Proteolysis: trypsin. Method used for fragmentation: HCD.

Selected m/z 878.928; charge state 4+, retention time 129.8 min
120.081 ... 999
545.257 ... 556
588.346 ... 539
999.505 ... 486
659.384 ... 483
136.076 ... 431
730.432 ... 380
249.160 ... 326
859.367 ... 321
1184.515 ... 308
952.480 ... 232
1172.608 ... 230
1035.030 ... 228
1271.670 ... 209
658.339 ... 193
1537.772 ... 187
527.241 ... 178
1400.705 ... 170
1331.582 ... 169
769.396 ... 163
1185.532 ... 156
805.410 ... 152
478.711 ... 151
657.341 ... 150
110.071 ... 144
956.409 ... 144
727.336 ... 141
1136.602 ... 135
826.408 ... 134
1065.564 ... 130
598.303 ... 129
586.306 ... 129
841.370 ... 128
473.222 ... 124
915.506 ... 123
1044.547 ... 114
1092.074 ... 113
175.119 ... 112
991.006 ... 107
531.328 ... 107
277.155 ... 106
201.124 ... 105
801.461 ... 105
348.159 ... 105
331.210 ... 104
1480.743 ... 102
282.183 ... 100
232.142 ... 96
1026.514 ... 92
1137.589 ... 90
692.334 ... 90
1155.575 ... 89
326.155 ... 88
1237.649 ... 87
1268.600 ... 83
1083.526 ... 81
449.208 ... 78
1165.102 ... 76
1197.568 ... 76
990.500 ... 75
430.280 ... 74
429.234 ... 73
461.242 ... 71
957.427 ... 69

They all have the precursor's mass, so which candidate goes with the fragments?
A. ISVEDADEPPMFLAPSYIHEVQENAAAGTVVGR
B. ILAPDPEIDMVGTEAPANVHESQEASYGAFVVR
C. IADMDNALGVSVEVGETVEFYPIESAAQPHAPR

Candidate A.

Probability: 99%
Annotation: 110.071 imm H, 120.081 imm F, 136.076 imm Y, 175.119 y1, 201.124 b2, 232.142 y2, 249.160 YI-CO internal, 277.155 YI internal, 282.183 b3-H2O, 326.155 PPM internal, 331.210 y3, 429.234 b4, 430.280 y4, 461.242 PSYI internal, 473.222 PPMF internal, 531.328 y5, 586.306 PPMFL internal, 588.346 y6, 598.303 PSYIH internal, 657.341 PPMFLA internal, 659.384 y7, 730.432 y8, 769.396 y15++, 801.461 y9, 841.370 b8-H2O, 859.367 b8, 915.506 y10, 956.409 b9, 990.500 y28+++, 991.006 y19-NH3++, 999.505 y19++, 1035.030 y20++, 1044.547 y11, 1155.575 y12-NH3, 1165.102 y22++, 1172.608 y12, 1184.515 b11, 1271.670 y13, 1331.582 b12, 1400.705 y14, 1537.772 y15